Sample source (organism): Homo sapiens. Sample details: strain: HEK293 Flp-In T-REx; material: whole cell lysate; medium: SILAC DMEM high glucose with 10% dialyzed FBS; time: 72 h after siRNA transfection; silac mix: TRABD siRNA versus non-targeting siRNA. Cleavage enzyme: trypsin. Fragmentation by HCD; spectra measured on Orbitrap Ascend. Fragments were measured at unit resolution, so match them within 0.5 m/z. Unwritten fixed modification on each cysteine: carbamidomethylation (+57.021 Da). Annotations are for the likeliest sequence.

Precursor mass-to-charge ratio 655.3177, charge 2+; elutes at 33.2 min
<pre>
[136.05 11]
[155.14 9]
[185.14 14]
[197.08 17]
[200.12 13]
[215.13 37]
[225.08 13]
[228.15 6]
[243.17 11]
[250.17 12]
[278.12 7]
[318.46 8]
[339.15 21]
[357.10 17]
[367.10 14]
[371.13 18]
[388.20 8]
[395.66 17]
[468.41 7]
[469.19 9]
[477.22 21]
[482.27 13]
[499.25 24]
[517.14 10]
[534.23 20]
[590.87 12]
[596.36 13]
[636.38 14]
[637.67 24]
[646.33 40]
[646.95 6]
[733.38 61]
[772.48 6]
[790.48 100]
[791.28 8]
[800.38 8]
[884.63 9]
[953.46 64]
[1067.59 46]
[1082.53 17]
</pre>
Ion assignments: 185.14 y1+ | 371.13 y2+ | 499.25 y3+ | 636.38 y4+ | 733.38 y5+ | 367.10 y5++ | 790.48 y6+ | 395.66 y6++ | 953.46 y7+ | 477.22 y7++ | 1067.59 y8+ | 534.23 y8++ | 590.87 y9++ | 243.17 b2+ | 357.10 b3+ | 482.27 y3-NH3+ | 772.48 y6-H2O+ | 225.08 b2-H2O+ | 339.15 b3-H2O+ | 215.13 a2+ | 646.33 p-H2O++ | 136.05 imm(Y) | 791.28 y6+ iso1
Candidate: ELNYGPHQWR(+10.01)
Confidence: 0.99
Chemical formula: C53[13C]6H82N14[15N]4O16
Calculated monoisotopic mass: 1308.6239 Da
Explained intensity: 76%
Backbone bonds with an ion: 9 of 9
Observed mass: 1308.621 Da
Order taken from the database: none